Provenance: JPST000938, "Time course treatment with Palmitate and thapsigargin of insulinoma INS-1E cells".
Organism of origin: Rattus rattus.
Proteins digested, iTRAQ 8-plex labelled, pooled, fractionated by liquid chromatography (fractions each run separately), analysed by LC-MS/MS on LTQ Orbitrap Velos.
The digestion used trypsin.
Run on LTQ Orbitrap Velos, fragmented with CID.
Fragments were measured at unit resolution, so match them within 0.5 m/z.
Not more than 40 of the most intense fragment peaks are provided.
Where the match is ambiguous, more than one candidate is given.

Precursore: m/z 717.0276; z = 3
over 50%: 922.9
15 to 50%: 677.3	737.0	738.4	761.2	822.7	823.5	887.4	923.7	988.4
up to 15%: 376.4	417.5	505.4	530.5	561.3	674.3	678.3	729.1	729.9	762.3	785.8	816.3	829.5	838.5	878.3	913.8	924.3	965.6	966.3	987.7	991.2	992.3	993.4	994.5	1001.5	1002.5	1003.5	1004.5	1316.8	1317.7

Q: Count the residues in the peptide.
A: The peptide is 17 residues long.

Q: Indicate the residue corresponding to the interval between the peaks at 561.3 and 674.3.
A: Observed difference: 113.0. Matching residue: leucine or isoleucine (L/I). Residue mass: 113.1.

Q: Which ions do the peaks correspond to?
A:
- 376.4: b1
- 417.5: b5^2
- 505.4: b2
- 530.5: b7^2
- 561.3: y5
- 674.3: y6
- 677.3: b4
- 678.3: b4 iso1
- 737.0: y13^2
- 738.4: b11^2
- 761.2: y7
- 762.3: y7 iso1
- 816.3: b5-NH3
- 829.5: b13-H2O^2
- 838.5: b13^2
- 887.4: b14^2 or y16^2
- 988.4: b16^2
- 1316.8: y12
- 1317.7: y12 iso1

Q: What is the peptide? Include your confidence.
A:
1. [iTRAQ8plex]-AEGDRPEVTESISPSDR | 99%

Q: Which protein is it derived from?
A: Lysosomal-trafficking regulator (Lyst, A0A8I6B436, Rattus norvegicus), residues 1505 to 1521; number of other genes with the same peptide: 2.

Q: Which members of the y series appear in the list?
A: y5, y6, y7, y12 and y13.